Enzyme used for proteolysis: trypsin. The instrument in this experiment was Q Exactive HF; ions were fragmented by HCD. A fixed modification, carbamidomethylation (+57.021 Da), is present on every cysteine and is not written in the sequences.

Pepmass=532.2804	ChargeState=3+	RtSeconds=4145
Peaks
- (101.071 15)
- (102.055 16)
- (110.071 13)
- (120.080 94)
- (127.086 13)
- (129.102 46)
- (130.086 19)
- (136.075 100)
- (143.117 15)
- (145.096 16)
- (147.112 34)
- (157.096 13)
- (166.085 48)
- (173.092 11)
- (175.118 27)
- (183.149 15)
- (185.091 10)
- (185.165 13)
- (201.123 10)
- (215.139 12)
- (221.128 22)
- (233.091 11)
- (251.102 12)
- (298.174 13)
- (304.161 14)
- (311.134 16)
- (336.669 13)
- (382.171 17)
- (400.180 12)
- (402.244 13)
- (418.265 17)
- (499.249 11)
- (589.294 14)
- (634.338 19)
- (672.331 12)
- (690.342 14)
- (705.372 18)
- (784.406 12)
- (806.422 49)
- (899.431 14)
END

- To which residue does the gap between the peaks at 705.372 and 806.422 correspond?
  The gap comes to 101.050. The residue that fits is threonine (T), residue mass 101.048.

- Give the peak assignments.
  101.071 -> imm Q, 129.102 -> y1-H2O+, 130.086 -> y1-NH3+, 136.075 -> imm Y, 147.112 -> y1+, 157.096 -> a2+, 185.091 -> b2+, 201.123 -> y4-NH3++, 298.174 -> b3+, 418.265 -> y4+, 589.294 -> b5+, 634.338 -> y6+, 672.331 -> b6-H2O+, 690.342 -> b6+, 705.372 -> y7+, 806.422 -> y8+

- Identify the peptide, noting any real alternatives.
  SPIYQTVTATDGTIK
Posterior probability: 99%

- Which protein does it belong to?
  Radical SAM superfamily protein (At2g39670, F4IVY6, Arabidopsis thaliana), residues 128 to 142.

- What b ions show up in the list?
  b2, b3, b5 and b6.

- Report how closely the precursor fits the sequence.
  The theoretical m/z is 532.2823, which gives an error of -3.5 ppm.